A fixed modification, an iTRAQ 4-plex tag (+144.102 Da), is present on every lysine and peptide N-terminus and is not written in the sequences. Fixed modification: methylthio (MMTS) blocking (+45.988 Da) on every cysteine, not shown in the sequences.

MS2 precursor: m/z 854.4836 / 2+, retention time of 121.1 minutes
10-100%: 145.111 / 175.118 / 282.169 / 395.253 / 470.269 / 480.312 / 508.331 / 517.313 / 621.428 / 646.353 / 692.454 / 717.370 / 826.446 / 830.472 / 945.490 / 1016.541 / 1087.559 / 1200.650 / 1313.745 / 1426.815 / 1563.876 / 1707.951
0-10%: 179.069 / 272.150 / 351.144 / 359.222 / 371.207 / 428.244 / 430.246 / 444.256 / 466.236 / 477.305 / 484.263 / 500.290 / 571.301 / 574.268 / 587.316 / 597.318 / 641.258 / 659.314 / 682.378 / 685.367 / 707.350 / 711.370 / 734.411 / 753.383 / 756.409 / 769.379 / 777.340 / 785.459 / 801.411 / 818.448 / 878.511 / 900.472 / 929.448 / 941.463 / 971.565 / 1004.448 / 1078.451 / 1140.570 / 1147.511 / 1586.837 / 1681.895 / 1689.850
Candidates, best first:
- HLILAADLAESALAR, firm
Modifications: only the fixed ones
Precursor mass error: -16.1 ppm
Share of listed intensity explained: 50%
Order not fixed by the main ion series: L8-A9, S11-A14
Assigned peaks: 175.118: y1; 282.169: b1; 395.253: b2; 500.290: y5-NH3; 508.331: b3; 517.313: y5; 621.428: b4; 646.353: y6; 692.454: b5; 830.472: y8; 878.511: b7; 945.490: y9; 1016.541: y10; 1087.559: y11; 1200.650: y12; 1313.745: y13; 1426.815: y14

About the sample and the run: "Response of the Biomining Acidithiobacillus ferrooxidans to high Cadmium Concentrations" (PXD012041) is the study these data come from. In terms of species, the sample is from Acidithiobacillus ferrooxidans ATCC 53993. Conditions of this sample: strain: ATCC 53993; material: cells; itraq mix: control (114), adapted to 100 mM CdSO4 (115), 60 min shock in 75 mM CdSO4 (116). Proteolysis: trypsin. Spectra from TripleTOF 5600.